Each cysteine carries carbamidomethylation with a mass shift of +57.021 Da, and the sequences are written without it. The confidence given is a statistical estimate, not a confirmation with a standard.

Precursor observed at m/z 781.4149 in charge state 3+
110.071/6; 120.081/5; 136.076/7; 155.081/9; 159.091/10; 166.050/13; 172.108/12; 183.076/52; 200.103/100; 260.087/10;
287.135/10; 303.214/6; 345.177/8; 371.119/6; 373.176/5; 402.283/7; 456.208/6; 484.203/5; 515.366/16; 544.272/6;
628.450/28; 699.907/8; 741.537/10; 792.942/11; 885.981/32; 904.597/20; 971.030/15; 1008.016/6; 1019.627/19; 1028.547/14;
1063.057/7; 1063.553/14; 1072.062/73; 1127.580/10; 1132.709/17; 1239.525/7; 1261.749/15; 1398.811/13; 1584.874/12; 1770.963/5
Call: AQSDGIWGEHEIDYILLVRK
P(correct): 90%
Mods: none; Share of listed intensity explained: 88%; Protein: Isopentenyl-diphosphate Delta-isomerase 1 (IDI1, Q13907); Residues: 138-157; Protein's organism: Homo sapiens
Identified fragments: 110.071 -> imm(H), 136.076 -> imm(Y), 159.091 -> imm(W), 172.108 -> a2, 183.076 -> b2-NH3, 200.103 -> b2, 260.087 -> internal SDG, 287.135 -> b3, 303.214 -> y2, 402.283 -> y3, 515.366 -> y4, 628.450 -> y5, 699.907 -> y11++, 741.537 -> y6, 792.942 -> y13++, 885.981 -> y14++, 904.597 -> y7, 971.030 -> y16++, 1019.627 -> y8, 1028.547 -> y17++, 1063.057 -> y18-H2O++, 1063.553 -> y18-NH3++, 1072.062 -> y18++, 1127.580 -> y19-NH3++, 1132.709 -> y9, 1261.749 -> y10, 1398.811 -> y11, 1584.874 -> y13, 1770.963 -> y14

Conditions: The material is from Homo sapiens. Digestion: trypsin. Frag. method: HCD.